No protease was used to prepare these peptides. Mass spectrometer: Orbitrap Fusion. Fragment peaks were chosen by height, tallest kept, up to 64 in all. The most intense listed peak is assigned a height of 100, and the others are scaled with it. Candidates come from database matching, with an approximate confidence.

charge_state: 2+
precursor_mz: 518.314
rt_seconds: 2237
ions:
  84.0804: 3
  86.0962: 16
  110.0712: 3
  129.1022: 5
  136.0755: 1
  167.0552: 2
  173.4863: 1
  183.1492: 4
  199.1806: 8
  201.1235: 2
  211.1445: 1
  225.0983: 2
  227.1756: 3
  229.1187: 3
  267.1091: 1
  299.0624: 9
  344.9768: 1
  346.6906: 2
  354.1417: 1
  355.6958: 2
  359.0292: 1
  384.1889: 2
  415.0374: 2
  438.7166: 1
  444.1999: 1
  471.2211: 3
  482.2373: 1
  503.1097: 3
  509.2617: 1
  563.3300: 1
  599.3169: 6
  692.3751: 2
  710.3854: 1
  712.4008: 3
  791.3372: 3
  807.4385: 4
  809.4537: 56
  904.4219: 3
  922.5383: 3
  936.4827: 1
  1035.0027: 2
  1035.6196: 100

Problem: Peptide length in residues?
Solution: 9 residues.

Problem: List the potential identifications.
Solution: ILPIKSHEV (very strong, 99%)

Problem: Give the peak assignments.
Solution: 84.0804 -> Imm-K-NH3, 86.0962 -> Imm-L/I, 110.0712 -> Imm-H, 199.1806 -> a(2), 227.1756 -> b(2), 229.1187 -> y(2)-H2O, 354.1417 -> int. SHE, 384.1889 -> y(3), 471.2211 -> y(4), 482.2373 -> int. KSHE, 563.3300 -> int. PIKSH, 599.3169 -> y(5), 692.3751 -> int. PIKSHE, 712.4008 -> y(6), 809.4537 -> y(7), 922.5383 -> y(8), 1035.6196 -> precursor

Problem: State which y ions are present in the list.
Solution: y3, y4, y5, y6, y7 and y8.